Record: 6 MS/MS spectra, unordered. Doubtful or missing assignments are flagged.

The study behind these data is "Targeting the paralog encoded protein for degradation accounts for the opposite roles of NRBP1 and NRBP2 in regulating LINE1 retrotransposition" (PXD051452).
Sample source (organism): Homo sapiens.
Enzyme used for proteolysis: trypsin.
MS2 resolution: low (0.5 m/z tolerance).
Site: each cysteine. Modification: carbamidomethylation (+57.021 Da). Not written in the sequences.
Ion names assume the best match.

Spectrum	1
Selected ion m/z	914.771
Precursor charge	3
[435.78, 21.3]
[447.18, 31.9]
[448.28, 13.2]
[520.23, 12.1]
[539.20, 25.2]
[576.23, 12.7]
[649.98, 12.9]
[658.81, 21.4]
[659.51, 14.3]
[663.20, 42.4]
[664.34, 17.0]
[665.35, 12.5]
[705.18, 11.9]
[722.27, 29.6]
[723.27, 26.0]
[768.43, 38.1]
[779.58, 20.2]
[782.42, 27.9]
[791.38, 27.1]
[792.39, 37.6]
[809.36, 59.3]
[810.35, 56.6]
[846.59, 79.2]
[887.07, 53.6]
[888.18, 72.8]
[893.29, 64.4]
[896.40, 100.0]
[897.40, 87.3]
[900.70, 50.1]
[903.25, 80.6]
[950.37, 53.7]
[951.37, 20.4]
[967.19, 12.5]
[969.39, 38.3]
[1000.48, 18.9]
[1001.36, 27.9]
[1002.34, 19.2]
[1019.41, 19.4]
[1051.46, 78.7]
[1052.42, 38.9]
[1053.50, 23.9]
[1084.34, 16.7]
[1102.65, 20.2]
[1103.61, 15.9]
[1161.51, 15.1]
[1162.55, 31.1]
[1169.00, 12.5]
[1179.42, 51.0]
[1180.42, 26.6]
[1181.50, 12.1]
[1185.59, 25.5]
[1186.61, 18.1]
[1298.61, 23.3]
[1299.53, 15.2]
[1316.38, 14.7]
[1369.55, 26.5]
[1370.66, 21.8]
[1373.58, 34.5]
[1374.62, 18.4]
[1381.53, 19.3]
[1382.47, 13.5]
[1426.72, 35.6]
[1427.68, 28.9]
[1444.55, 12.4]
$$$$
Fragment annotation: 576.23 y5, 663.20 y6 +S, 792.39 y7 +E, 950.37 y9 +SA, 1051.46 y10 +T, 1179.42 y11 +Q, 1316.38 y12 +H, 658.81 y12^2, 1373.58 y13 +G, 1444.55 y14 +A, 779.58 y15^2 +L, 1102.65 y21^2, 539.20 b4, 435.78 b7^2 +PYA, 969.39 b8 +V, 1185.59 b10 +SE, 1298.61 b11 +L, 1369.55 b12 +A, 1426.72 b13 +G, 846.59 b15^2 +HQ, 1084.34 b20^2, 1161.51 y11-H2O, 649.98 b11^2 or y12-H2O^2, 782.42 b14^2 or b6-NH3, 664.34 y6+i, 951.37 y9+i, 1052.42 y10+i, 1180.42 y11+i, 1186.61 b10+i, 1299.53 b11+i, 1370.66 b12+i, 1374.62 y13+i, 1427.68 b13+i
Matches: {"[+26.0157]-NNRQPYAVSELAGHQTSAESWGTGR": "80%"}

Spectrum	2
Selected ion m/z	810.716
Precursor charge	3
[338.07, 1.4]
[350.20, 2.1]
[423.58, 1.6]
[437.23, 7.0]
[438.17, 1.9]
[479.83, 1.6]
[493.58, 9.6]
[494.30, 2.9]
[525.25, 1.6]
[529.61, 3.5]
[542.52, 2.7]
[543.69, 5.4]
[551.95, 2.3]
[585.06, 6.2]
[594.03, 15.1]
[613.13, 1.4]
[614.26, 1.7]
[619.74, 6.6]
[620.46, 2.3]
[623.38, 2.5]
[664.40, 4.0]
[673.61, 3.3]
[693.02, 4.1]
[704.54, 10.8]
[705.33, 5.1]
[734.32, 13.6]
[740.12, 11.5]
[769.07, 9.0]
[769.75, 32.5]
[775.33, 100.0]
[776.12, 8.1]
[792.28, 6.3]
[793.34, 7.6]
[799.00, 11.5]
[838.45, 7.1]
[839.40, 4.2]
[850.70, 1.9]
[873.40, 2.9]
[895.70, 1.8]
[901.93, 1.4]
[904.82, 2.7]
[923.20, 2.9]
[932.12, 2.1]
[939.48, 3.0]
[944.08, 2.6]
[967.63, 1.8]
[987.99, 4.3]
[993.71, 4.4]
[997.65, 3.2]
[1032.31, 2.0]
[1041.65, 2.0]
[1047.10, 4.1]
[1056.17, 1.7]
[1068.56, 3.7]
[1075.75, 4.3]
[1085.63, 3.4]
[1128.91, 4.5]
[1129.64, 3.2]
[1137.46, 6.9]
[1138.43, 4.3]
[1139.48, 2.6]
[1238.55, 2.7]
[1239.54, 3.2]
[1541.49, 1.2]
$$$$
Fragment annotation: -
Matches: unassigned

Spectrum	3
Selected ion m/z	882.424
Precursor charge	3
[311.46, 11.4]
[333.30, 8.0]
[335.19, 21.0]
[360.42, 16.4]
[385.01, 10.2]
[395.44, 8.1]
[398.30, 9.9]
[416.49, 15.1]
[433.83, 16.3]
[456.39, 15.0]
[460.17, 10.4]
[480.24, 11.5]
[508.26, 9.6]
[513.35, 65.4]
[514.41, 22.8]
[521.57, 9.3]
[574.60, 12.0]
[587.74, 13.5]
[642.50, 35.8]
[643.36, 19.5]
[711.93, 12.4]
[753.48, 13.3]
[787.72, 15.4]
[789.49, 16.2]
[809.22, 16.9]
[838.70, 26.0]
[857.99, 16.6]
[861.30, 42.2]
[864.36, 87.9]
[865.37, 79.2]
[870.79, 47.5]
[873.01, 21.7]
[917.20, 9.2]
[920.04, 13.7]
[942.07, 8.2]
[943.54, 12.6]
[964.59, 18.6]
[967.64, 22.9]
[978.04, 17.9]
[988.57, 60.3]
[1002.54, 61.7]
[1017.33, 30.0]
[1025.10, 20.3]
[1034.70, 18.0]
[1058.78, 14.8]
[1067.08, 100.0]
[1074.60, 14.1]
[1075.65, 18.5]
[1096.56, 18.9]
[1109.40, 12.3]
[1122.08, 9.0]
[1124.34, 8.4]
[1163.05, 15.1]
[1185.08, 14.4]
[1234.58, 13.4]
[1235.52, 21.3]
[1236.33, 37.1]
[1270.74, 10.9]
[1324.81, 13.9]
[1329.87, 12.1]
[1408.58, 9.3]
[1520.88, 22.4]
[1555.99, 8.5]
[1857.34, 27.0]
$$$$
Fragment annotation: 416.49 y3 +QIR, 513.35 y4 +P, 642.50 y5 +E, 789.49 y6 +F, 395.44 y6^2, 978.04 y16^2, 1034.70 y17^2 +L, 1002.54 b17^2, 1067.08 b18^2 +E, 1236.33 b21^2 +PQI, 398.30 y3-H2O, 988.57 b9-H2O, 514.41 y4+i, 643.36 y5+i
Matches: {"TTYLVLDEADRMLDM[+31.9898]GFEPQIR": "30%", "TTYLVLDEADRM[+31.9898]LDMGFEPQIR": "5%"}
The fragments leave the site open.

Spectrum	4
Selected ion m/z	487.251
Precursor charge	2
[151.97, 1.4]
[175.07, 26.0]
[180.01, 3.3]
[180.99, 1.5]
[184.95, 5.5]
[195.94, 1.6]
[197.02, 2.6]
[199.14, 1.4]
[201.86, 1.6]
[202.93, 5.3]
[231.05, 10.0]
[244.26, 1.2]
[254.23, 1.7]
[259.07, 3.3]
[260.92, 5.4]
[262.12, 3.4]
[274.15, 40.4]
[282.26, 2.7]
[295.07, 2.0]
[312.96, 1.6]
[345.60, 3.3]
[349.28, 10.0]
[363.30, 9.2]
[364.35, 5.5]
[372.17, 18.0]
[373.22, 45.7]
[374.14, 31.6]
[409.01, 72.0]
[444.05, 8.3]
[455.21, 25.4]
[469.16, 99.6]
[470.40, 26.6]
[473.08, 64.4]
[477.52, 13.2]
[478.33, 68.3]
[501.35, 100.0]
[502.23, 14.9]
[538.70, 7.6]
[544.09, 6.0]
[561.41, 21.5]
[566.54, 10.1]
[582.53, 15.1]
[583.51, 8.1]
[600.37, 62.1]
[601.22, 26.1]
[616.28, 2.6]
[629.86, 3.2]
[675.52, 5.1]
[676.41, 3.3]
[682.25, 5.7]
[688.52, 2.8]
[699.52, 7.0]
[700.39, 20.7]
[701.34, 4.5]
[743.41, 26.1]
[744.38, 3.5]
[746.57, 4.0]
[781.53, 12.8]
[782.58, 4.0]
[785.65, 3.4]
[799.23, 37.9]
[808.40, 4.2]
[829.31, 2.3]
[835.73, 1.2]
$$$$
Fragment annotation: 175.07 y1 +R, 274.15 y2 +V, 373.22 y3 +V, 501.35 y4 +Q, 600.37 y5 +V, 743.41 y6 +E[+14.0157], 372.17 y6^2, 231.05 b2 +DD, 473.08 b4 +E[+14.0157]V, 601.22 b5 +Q, 700.39 b6 +V, 799.23 b7 +V, 363.30 y6-H2O^2, 455.21 b4-H2O, 682.25 b6-H2O, 478.33 prec-H2O^2, 502.23 y4+i, 701.34 b6+i, 744.38 y6+i
Matches: {"DDE[+14.0157]VQVVR": "90%"}
Theoretical neutral mass: 972.4876 Da | Intensity explained: 58%

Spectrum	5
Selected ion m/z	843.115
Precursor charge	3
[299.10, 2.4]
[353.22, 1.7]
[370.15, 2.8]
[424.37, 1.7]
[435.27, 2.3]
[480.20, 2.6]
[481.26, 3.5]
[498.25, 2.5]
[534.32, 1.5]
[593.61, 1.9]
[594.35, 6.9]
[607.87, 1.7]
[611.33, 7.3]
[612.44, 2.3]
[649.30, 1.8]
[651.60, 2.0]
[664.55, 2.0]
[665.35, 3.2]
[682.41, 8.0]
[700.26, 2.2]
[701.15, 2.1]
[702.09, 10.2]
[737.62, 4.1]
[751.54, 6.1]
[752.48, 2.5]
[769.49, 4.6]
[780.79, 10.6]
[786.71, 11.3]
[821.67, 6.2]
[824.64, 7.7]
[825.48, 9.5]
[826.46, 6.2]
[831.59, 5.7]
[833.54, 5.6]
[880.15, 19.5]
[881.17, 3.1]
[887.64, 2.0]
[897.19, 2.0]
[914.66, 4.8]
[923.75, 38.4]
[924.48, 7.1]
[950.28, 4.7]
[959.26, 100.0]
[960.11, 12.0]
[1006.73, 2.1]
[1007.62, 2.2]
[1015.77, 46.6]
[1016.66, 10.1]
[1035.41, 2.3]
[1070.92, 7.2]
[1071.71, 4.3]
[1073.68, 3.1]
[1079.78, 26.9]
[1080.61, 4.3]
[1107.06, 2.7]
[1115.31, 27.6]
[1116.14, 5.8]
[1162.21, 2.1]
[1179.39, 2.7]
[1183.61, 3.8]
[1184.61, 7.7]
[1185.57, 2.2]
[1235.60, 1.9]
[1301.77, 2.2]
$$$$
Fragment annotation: 1073.68 y10, 1301.77 y12 +EV, 880.15 y17^2, 923.75 y18^2 +S, 959.26 y19^2 +A, 1015.77 y20^2 +I, 1079.78 y21^2 +Q, 1115.31 y22^2 +A, 1179.39 y23^2 +Q, 786.71 y23^3, 299.10 b3 +GLQ, 370.15 b4 +A, 498.25 b5 +Q, 611.33 b6 +I, 682.41 b7 +A, 769.49 b8 +S, 481.26 b5-NH3, 594.35 b6-NH3, 665.35 b7-NH3, 780.79 y23-H2O^3 or y23-NH3^3, 612.44 b6+i
Matches: {"GLQAQIASSGLTVEVDAPKSQ[+0.9840]DLAK": "85%"}
Theoretical neutral mass: 2526.3177 Da | Intensity explained: 65% | Protein match: Keratin, type I cytoskeletal 18 (KRT18, P05783)

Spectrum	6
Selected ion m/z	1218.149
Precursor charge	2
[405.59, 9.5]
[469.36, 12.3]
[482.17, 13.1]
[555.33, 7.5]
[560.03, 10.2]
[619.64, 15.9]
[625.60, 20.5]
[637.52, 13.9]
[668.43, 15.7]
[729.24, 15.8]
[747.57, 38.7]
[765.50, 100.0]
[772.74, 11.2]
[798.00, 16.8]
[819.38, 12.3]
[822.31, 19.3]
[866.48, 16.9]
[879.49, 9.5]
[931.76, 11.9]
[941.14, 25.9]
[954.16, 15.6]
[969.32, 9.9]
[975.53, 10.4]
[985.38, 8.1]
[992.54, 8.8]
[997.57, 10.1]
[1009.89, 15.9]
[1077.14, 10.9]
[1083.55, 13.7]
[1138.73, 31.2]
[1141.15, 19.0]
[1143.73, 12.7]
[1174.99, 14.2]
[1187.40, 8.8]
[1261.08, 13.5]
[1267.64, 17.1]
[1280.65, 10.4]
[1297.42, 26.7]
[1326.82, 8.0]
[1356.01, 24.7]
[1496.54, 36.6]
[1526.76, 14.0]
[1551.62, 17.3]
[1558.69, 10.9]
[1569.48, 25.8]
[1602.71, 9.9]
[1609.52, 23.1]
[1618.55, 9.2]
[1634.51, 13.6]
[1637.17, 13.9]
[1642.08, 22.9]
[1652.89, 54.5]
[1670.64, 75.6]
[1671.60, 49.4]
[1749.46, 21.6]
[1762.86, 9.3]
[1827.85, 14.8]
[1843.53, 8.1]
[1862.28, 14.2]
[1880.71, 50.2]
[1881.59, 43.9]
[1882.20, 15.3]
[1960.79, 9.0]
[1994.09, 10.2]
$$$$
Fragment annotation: 668.43 y6, 765.50 y7 +P, 866.48 y8 +T, 1138.73 y10 +EE[+14.0157], 1267.64 y11 +E, 1526.76 y14 +TAS, 1880.71 y17 +PEQ, 941.14 y17^2, 1994.09 y18 +L, 997.57 y18^2, 555.33 b6, 1297.42 b13, 1670.64 b16 +EE[+14.0157]T, 1280.65 b13-NH3, 1551.62 b15-H2O, 1652.89 b16-H2O, 992.54 b10-H2O or y9-NH3, 1671.60 b16+i, 1881.59 y17+i
Matches: {"ASLVALPEQTASEEE[+14.0157]TPPPLLTK": "35%"}